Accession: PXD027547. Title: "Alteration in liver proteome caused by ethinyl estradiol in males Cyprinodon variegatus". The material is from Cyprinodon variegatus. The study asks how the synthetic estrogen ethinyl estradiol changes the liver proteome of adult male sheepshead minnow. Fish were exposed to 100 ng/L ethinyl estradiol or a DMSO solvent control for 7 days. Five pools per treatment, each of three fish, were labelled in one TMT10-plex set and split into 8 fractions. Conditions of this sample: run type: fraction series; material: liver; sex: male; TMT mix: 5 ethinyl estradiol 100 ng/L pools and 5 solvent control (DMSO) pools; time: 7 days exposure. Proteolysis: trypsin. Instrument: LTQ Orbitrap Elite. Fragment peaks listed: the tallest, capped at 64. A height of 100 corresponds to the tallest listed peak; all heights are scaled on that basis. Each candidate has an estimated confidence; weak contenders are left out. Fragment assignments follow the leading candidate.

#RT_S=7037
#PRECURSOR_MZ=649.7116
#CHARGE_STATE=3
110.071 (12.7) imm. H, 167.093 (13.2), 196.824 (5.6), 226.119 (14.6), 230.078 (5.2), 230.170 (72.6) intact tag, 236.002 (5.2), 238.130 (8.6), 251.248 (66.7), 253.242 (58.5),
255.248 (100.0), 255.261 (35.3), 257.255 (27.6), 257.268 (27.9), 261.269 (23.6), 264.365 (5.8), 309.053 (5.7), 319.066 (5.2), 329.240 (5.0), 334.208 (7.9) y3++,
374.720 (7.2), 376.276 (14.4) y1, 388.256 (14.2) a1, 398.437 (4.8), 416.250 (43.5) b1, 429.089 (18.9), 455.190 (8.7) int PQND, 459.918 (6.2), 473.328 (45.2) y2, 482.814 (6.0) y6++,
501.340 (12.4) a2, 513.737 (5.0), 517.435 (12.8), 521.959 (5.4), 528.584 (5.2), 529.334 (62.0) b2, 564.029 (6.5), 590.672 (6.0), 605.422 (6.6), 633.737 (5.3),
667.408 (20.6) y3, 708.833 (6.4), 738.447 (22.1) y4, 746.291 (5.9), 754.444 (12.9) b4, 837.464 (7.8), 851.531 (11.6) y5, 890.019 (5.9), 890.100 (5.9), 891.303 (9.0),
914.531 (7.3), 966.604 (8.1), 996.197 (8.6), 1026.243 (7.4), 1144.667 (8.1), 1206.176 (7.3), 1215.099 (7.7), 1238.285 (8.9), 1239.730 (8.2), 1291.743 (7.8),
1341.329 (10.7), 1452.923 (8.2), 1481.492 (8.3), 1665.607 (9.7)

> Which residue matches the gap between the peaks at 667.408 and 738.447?
Observed 71.039, residue mass 71.037, matched to alanine (A).

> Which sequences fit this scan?
[+229.1629]-WLPQNDLLAH[+57.0215]PK[+229.1629]
How sure: 90%

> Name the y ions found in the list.
y1, y2, y3, y4, y5 and y6.